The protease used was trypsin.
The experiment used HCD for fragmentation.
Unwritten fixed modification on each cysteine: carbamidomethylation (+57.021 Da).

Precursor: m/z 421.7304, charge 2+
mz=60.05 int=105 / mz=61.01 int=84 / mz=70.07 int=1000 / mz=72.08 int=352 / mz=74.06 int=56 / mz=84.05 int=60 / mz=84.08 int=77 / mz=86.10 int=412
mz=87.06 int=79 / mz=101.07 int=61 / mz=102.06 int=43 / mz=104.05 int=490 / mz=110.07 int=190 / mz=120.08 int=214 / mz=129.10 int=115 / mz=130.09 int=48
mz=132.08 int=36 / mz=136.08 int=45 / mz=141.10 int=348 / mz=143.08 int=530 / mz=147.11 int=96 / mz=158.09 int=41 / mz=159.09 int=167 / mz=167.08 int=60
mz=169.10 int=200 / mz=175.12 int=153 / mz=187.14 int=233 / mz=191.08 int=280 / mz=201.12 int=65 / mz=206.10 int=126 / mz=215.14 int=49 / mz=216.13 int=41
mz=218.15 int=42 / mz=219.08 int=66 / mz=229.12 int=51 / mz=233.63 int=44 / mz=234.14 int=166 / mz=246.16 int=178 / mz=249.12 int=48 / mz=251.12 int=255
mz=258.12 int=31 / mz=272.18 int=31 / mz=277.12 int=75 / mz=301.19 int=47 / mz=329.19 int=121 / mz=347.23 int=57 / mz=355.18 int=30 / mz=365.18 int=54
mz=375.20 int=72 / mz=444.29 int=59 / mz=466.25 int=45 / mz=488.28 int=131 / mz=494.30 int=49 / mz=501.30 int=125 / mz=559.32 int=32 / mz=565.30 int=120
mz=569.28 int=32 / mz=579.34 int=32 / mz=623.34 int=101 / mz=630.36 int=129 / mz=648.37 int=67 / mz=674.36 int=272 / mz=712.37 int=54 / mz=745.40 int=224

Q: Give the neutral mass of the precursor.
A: 841.446 Da, calculated as (m/z − 1.00728) × 2.

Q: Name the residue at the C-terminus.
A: That is arginine (R).

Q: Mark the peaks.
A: y1 +R 175.12, y2 +A 246.16, y3 +E 375.20, y4 +L 488.28, y5 +W 674.36, y6 +A 745.40, b2 +PA 169.10, b3 +W 355.18, y1-NH3 158.09, a2 141.10, imm P 70.07, imm E-H2O 84.05, imm L/I 86.10, imm E 102.06, imm W 159.09

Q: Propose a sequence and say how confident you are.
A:
1. PAWLEAR	firm, 99%

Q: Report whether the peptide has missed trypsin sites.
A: No.

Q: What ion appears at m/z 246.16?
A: It is y2 at m/z 246.16: the last 2 residues (AR), charge 1+.